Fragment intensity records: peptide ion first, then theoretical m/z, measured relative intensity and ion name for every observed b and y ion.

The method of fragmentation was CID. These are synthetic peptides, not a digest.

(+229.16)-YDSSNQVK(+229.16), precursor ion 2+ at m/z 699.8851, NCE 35
359.23 ... 30 y4^2+; 376.28 ... 460 y1; 393.23 ... 130 b1
446.26 ... 10 y6^2+; 475.34 ... 180 y2; 503.77 ... 20 y7^2+
508.26 ... 1000 b2; 595.29 ... 90 b3; 603.40 ... 140 y3
682.32 ... 560 b4; 717.45 ... 20 y4; 796.37 ... 140 b5
804.48 ... 120 y5; 891.51 ... 820 y6; 924.43 ... 270 b6
1006.54 ... 340 y7; 1023.49 ... 430 b7

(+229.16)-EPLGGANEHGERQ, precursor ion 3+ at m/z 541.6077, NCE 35
303.18 ... 100 y2; 313.65 ... 350 y5^2+; 359.21 ... 200 b1
432.22 ... 70 y3; 435.20 ... 150 y7^2+; 456.27 ... 90 b2
470.72 ... 60 y8^2+; 489.24 ... 780 y4; 499.23 ... 1000 y9^2+
527.74 ... 90 y10^2+; 567.79 ... 290 b9^2+; 569.35 ... 190 b3
584.28 ... 10 y11^2+; 596.30 ... 100 b10^2+; 626.30 ... 650 y5
632.81 ... 250 y12^2+; 660.82 ... 200 b11^2+; 683.39 ... 330 b5
738.87 ... 120 b12^2+; 754.43 ... 310 b6; 755.34 ... 210 y6
868.47 ... 170 b7; 869.39 ... 180 y7; 997.44 ... 260 y9
1054.47 ... 20 y10

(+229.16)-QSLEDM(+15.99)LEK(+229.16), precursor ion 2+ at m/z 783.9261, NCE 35
376.28 ... 333 y1; 687.39 ... 333 b4; 765.44 ... 500 y4
802.41 ... 1000 b5; 1191.58 ... 167 b8; 1209.62 ... 167 y8

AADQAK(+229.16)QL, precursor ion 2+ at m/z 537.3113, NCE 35
258.11 ... 60 b3; 260.16 ... 170 y2; 344.73 ... 10 y4^2+
386.17 ... 100 b4; 407.73 ... 170 b6^2+; 408.76 ... 110 y5^2+
457.20 ... 350 b5; 466.27 ... 260 y6^2+; 471.76 ... 1000 b7^2+
501.79 ... 50 y7^2+; 617.42 ... 450 y3; 688.46 ... 260 y4
814.46 ... 580 b6; 816.51 ... 30 y5; 931.54 ... 10 y6

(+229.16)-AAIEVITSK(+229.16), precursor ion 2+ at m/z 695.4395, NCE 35
301.21 ... 300 b1; 372.24 ... 560 b2; 376.28 ... 240 y1
463.31 ... 370 y2; 485.33 ... 570 b3; 564.36 ... 810 y3
614.37 ... 1000 b4; 677.44 ... 900 y4; 713.44 ... 720 b5
776.51 ... 610 y5; 826.52 ... 570 b6; 905.55 ... 770 y6
927.57 ... 240 b7; 1014.60 ... 50 b8; 1018.63 ... 370 y7
1089.67 ... 370 y8

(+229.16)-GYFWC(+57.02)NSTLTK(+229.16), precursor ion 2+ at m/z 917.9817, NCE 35
287.19 ... 140 b1; 376.28 ... 500 y1; 450.26 ... 620 b2
477.32 ... 590 y2; 590.41 ... 350 y3; 597.32 ... 840 b3
691.46 ... 340 y4; 778.49 ... 450 y5; 783.40 ... 650 b4
892.53 ... 540 y6; 943.43 ... 370 b5; 1052.56 ... 1000 y7
1057.48 ... 440 b6; 1144.51 ... 270 b7; 1238.64 ... 910 y8
1245.56 ... 380 b8; 1358.64 ... 430 b9; 1385.71 ... 610 y9
1459.69 ... 380 b10; 1548.77 ... 130 y10

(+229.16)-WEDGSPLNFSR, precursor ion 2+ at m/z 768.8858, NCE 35
262.15 ... 10 y2; 409.22 ... 20 y3; 416.25 ... 80 b1
523.26 ... 20 y4; 545.29 ... 130 b2; 660.32 ... 920 b3
717.34 ... 60 b4; 733.40 ... 110 y6; 804.37 ... 190 b5
820.43 ... 30 y7; 877.45 ... 1000 y8; 992.48 ... 150 y9
1014.51 ... 80 b7; 1121.52 ... 130 y10; 1128.55 ... 80 b8
1275.62 ... 30 b9; 1362.65 ... 50 b10